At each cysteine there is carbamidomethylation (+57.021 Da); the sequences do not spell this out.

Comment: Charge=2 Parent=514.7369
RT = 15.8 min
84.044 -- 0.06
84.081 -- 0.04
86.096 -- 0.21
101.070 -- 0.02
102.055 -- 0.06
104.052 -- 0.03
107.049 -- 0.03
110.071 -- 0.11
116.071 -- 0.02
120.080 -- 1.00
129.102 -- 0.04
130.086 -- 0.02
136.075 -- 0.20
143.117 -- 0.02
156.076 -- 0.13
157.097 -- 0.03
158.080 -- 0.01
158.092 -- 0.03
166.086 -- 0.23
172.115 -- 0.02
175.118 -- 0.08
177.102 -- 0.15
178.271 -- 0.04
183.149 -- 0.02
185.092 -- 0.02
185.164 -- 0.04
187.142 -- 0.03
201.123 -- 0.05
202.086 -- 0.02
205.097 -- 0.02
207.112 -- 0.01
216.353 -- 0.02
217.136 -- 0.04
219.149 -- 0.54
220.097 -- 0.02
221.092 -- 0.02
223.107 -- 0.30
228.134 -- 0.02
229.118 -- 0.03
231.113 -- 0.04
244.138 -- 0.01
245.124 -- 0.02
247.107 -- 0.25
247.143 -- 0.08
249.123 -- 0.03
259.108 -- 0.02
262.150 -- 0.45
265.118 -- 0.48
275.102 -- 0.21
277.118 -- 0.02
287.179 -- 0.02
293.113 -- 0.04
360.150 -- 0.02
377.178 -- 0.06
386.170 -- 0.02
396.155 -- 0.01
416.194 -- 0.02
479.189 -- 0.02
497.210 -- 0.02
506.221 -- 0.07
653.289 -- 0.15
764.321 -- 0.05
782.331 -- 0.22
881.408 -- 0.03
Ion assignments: imm E-H2O 84.044; imm E 102.055; imm F 120.080; y1-NH3 158.092; y1 175.118; int(VE-CO) 201.123; a2 219.149; int(VE) 229.118; y2-H2O 244.138; y2-NH3 245.124; b2 247.143; int(EF-CO) 249.123; int(EF-H2O) 259.108; y2 262.150; int(EF) 277.118; y3-NH3 360.150; y3 377.178; y4 506.221; y5 653.289; y6-H2O 764.321; y6 782.331; y7 881.408
Top candidate: FVEFEDSR
Estimated confidence: 99%
Lower-ranked matches: none
Mods: none; Monoisotopic mass: 1027.4611 Da; Precursor error: -1.8 ppm; Cleavages seen: 7 of 7; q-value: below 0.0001; Protein's organism: Homo sapiens; Cleavage: one end was not made by the enzyme; Order not shown by the fragments: none

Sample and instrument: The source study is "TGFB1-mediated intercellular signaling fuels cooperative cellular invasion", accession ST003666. The sample is from Homo sapiens. The study asks how leader and follower cell subpopulations, isolated from a collectively invading cancer cell population by image-guided selection (SaGA), communicate during cooperative invasion. Conditioned media from the two subpopulations were compared by label-free proteomics to define differences in their secreted proteins. Digest: trypsin. How were the spectra acquired? On Thermo Orbitrap Fusion Lumos Tribrid, using HCD.